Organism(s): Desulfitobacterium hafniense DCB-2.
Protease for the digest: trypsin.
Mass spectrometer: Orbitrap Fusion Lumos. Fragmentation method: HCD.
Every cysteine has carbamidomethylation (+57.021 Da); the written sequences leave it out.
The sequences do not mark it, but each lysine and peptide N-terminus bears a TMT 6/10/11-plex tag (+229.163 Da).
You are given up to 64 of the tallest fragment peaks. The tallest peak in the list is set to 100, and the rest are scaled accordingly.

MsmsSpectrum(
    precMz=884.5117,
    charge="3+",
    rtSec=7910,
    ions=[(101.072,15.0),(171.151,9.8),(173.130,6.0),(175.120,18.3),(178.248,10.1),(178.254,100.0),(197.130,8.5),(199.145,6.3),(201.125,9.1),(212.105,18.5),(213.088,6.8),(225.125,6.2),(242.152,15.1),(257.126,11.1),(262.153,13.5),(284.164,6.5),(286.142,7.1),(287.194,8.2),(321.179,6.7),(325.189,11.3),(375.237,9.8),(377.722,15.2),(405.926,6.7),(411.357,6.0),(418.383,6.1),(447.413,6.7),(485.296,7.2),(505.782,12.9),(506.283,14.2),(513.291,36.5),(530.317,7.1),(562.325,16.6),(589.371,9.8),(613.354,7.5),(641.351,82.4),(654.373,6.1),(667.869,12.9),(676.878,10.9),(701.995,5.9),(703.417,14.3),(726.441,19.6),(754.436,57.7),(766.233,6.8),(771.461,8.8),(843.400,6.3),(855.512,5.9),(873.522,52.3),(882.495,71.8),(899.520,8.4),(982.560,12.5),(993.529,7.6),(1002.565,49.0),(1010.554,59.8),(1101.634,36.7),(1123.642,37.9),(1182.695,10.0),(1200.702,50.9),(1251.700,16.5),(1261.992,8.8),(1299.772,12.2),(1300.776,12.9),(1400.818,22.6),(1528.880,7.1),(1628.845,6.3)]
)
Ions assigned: y1 175.120, y2 262.153, y3 375.237, y5 589.371, y6 703.417, y8 873.522, y9 1002.565, y10 1101.634, y11 1200.702, y12 1299.772, y13 1400.818, y14 1528.880, b1 287.194, b3 513.291, b4 641.351, b5 754.436, b6 882.495, b7 1010.554, b8 1123.642, b9 1251.700, y8-H2O 855.512, y11-H2O 1182.695, b7-NH3 993.529, a3 485.296, a4 613.354, a5 726.441, a7 982.560, int(VV-CO) 171.151, int(TV-CO) 173.130, int(VV) 199.145, int(TV) 201.125, int(QL) 242.152, int(QQ) 257.126, int(VEG) 286.142, immonium Q 101.072, y12 isotope 1300.776
Suggested sequence: GPEQLQQLQTVVVEGLNTIISR
Confidence in the match: 0.99
PTMs: only the fixed ones | Chemical formula: C113[13C]4H200N31[15N]O37 | Calculated monoisotopic mass: 2650.4857 Da | Precursor mass error: +10.4 ppm | Explained intensity: 70% | Backbone bonds with an ion: 18 of 21 | From protein: Ferredoxin (Dhaf_3310, B8G2H8) | Residues: 238-259 | Residues the ladder does not order: P2-E3, G15-L16, T18-I19